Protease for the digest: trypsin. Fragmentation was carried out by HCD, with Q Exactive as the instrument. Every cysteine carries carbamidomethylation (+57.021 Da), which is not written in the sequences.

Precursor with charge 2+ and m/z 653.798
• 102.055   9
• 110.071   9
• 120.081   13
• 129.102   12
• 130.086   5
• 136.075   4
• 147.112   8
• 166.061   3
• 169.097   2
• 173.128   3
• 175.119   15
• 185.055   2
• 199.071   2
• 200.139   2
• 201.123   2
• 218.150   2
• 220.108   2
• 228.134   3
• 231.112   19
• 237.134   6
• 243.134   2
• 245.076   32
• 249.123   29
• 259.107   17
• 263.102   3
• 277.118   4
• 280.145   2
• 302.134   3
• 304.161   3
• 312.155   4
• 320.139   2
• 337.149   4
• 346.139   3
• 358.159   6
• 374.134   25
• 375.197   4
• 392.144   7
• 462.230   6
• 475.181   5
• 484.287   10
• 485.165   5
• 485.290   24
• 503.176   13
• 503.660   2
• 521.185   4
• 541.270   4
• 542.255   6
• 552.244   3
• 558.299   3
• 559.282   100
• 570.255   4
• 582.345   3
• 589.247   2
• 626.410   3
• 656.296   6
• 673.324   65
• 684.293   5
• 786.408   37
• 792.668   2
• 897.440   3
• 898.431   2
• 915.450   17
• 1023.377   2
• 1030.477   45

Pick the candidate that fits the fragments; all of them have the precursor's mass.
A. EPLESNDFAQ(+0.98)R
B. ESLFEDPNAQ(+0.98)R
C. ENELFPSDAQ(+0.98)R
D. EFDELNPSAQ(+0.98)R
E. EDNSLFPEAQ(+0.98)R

Selected: D, EFDELNPSAQ(+0.98)R.

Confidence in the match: almost certain
Peak labels: 102.06: a1, 120.08: Imm-F, 175.12: y1, 200.14: int(LN-CO), 228.13: int(LN), 243.13: int(EL), 245.08: int(DE), 249.12: a2, 259.11: b2-H2O, 263.10: int(FD), 277.12: b2, 280.15: y5++, 304.16: y2, 358.16: int(DEL), 374.13: b3-H2O, 375.20: y3, 392.14: b3, 462.23: y4, 503.18: b4-H2O, 521.19: b4, 541.27: y5-H2O, 542.26: y5-NH3, 559.28: y5, 656.30: y6-NH3, 673.32: y6, 786.41: y7, 897.44: y8-H2O, 898.43: y8-NH3, 915.45: y8, 1030.48: y9